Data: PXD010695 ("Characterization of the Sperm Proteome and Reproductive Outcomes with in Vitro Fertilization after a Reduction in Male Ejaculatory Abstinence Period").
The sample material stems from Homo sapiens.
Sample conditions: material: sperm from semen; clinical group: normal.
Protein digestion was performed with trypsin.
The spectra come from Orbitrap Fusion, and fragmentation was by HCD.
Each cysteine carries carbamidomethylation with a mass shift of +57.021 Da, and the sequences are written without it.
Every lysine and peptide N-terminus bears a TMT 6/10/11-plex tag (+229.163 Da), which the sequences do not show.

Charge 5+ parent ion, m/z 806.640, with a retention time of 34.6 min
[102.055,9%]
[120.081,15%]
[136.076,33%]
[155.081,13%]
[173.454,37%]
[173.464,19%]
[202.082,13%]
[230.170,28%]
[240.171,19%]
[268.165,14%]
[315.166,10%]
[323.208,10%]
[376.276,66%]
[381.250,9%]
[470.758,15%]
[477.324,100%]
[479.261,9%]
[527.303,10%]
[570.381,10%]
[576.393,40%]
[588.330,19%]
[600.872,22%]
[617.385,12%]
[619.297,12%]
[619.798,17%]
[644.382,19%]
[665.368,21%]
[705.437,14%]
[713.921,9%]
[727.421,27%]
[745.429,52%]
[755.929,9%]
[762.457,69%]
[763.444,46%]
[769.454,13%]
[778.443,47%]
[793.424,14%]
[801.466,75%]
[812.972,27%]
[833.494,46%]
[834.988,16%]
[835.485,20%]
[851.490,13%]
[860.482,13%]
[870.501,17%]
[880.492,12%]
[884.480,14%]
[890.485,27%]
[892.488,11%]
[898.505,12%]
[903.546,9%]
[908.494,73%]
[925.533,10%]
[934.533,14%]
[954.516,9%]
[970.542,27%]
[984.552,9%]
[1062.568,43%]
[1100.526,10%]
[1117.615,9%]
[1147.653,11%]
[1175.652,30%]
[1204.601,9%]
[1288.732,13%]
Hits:
- TELATYPGIIVSNICPGPVQSNIVENSLAGEVTK (highly likely)
Elemental formula: C172[13C]8H296N42[15N]2O57S; Explained intensity: 52%; Residues whose order the peaks leave open: T1-A4, P7-G8, V11-E25, N26-L28
Peak identities: 102.06 = imm. E, 136.08 = imm. Y, 155.08 = internal PG, 202.08 = internal SN, 230.17 = intact tag, 268.17 = internal PGI, 315.17 = internal SNI, 376.28 = y1, 381.25 = internal PGII, 477.32 = y2, 479.26 = internal PGPVQ, 576.39 = y3, 644.38 = b4, 705.44 = y4, 727.42 = b5-18, 745.43 = b5, 762.46 = y5, 833.49 = y6, 890.49 = b6-18, 908.49 = b6, 1062.57 = b8, 1147.65 = y9, 1175.65 = b9, 1288.73 = b10